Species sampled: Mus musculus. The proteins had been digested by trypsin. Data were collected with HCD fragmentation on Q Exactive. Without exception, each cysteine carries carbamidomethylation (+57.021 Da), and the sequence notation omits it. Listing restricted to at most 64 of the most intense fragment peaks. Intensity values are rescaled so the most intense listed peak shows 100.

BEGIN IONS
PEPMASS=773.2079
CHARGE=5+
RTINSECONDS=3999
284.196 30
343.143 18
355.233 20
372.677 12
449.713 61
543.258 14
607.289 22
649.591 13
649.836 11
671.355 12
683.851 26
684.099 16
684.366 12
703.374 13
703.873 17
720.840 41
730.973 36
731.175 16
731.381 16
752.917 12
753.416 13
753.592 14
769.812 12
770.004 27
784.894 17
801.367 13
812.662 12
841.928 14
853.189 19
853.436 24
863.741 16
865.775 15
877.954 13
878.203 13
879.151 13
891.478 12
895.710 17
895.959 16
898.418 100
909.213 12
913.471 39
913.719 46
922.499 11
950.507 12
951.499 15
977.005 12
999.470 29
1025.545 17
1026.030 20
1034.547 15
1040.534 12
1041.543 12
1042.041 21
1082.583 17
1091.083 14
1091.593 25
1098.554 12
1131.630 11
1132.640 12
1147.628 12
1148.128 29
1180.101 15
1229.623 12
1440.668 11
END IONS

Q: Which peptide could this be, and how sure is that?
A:
1. VLAAVYKALSDHHVYLEGTLLKPNMVTPGHACTQK	99%

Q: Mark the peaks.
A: 607.289 is y5 | 372.677 is y6 2+ | 801.367 is y7 | 898.418 is y8 | 449.713 is y8 2+ | 999.470 is y9 | 1440.668 is y13 | 720.840 is y13 2+ | 784.894 is y14 2+ | 977.005 is y18 2+ | 284.196 is b3 | 355.233 is b4 | 1131.630 is b11 | 703.374 is b13 2+ | 752.917 is b14 2+ | 1034.547 is b19 2+ | 1091.083 is b20 2+ | 1147.628 is b21 2+ | 1025.545 is b19-H2O 2+ | 1026.030 is b19-NH3 2+ | 1082.583 is b20-NH3 2+ | 769.812 is prec-NH3 5+ | 343.143 is PNM internal | 543.258 is PNMVT internal | 703.873 is b13 2+ 13C | 753.416 is b14 2+ 13C | 1091.593 is b20 2+ 13C | 1132.640 is b11 13C | 1148.128 is b21 2+ 13C

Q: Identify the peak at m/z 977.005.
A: What appears at m/z 977.005 is y18 2+, namely the last 18 residues (GTLLKPNMVTPGHACTQK), charge 2+.

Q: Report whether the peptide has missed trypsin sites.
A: The enzyme failed to cut after K7, giving a count of 1.

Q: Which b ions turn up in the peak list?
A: b3, b4, b11, b13, b14, b19, b20 and b21.